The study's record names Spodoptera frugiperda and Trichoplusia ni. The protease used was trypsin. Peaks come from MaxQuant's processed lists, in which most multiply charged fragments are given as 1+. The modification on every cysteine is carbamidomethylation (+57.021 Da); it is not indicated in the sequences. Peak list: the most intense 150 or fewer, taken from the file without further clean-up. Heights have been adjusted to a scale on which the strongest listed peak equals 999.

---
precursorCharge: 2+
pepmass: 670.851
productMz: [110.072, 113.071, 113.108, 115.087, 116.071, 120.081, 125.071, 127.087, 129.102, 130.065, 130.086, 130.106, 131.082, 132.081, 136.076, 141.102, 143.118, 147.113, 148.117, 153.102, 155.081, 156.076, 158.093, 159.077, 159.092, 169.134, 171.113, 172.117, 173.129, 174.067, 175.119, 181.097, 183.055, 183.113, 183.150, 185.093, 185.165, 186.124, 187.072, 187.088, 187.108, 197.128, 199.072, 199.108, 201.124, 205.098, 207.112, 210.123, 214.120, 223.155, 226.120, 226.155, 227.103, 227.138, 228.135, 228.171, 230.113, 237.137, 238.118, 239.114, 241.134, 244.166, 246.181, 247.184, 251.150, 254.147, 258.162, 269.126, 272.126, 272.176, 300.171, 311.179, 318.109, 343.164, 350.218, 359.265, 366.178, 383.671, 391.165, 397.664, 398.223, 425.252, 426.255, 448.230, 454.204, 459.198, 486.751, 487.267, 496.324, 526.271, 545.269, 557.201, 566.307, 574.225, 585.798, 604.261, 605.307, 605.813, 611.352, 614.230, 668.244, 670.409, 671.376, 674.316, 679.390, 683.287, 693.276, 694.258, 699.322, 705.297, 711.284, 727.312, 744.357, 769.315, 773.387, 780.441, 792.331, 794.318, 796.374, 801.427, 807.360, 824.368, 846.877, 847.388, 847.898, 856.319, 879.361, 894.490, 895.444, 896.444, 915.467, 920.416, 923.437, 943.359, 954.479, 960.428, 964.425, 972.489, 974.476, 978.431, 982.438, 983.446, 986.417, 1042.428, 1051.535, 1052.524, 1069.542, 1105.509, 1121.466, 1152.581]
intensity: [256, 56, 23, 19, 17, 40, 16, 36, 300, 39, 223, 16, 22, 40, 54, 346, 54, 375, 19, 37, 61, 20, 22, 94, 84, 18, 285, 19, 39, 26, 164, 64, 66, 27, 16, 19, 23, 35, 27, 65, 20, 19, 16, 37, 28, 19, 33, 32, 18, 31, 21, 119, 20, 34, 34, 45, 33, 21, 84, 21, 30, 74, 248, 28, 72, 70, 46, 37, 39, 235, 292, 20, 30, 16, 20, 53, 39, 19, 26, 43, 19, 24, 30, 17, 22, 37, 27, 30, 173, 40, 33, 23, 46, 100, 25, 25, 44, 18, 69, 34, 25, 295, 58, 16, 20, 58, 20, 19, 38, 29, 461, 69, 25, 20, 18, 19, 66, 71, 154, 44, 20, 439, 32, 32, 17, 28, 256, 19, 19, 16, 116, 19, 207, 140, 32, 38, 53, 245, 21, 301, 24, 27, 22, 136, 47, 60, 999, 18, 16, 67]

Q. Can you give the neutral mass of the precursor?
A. 1339.687 Da, calculated as (m/z − 1.00728) × 2.

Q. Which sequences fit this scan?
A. LGTPGNW(+3.99)DHIVK 90%

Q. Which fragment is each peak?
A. 110.072 is imm. H, 129.102 is y1-H2O, 130.086 is y1-NH3, 130.106 is y1-H2O 13C, 143.118 is a2, 147.113 is y1, 148.117 is y1 13C, 153.102 is b2-H2O, 159.092 is imm. W, 171.113 is b2, 172.117 is b2 13C, 228.171 is y2-H2O, 244.166 is a3, 246.181 is y2, 247.184 is y2 13C, 254.147 is b3-H2O, 269.126 is internal PGN, 350.218 is internal HIV, 359.265 is y3, 366.178 is internal DHI, 459.198 is internal PGNW(+3.99), 486.751 is y8²⁺, 496.324 is y4, 526.271 is y9-H2O²⁺, 574.225 is internal PGNW(+3.99)D, 585.798 is y10²⁺, 605.307 is y11-H2O²⁺, 605.813 is y11-H2O²⁺ 13C, 611.352 is y5, 711.284 is internal PGNW(+3.99)DH, 801.427 is y6, 915.467 is y7, 954.479 is y8-H2O, 964.425 is b9-H2O, 972.489 is y8, 982.438 is b9, 983.446 is b9 13C, 1051.535 is y9-H2O, 1052.524 is y9-NH3, 1069.542 is y9, 1152.581 is y10-H2O

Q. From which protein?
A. Aspartate aminotransferase (LOC118263189, A0A9R0EFN9, Spodoptera frugiperda), residues 338 to 349.

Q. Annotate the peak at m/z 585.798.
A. The peak at m/z 585.798 comes from y10²⁺, that is, the last 10 residues (TPGNWDHIVK), charge 2+.